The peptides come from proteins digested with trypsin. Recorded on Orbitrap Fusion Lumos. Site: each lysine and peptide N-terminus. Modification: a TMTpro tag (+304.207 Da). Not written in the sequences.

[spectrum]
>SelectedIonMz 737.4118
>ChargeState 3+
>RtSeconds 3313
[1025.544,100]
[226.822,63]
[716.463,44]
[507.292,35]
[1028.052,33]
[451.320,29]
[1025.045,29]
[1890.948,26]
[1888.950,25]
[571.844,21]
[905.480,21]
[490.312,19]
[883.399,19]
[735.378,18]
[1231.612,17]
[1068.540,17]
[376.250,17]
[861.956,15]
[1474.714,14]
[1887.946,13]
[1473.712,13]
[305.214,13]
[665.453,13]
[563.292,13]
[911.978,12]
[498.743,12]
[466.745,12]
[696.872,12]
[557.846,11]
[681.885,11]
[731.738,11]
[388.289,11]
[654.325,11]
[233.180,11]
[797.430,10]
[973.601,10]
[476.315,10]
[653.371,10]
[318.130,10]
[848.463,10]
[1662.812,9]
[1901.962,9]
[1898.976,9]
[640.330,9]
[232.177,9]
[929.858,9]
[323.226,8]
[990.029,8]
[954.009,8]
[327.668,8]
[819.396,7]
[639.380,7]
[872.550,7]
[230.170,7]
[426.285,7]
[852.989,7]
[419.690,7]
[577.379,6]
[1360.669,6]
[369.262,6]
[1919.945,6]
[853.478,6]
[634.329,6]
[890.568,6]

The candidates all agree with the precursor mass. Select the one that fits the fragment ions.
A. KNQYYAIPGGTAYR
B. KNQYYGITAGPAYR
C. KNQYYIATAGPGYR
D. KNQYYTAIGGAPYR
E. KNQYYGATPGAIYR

Choose B, KNQYYGITAGPAYR.

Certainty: confident
Assignments: 305.214 [intact tag], 369.262 [b1²⁺], 426.285 [b2²⁺], 490.312 [b3²⁺], 563.292 [y5], 571.844 [b4²⁺], 634.329 [y6], 653.371 [b5²⁺], 681.885 [b6²⁺], 731.738 [parent-NH3³⁺], 735.378 [y7], 848.463 [y8], 852.989 [b10²⁺], 905.480 [y9], 1068.540 [y10], 1231.612 [y11], 1473.712 [y13], 1474.714 [y13 isotope]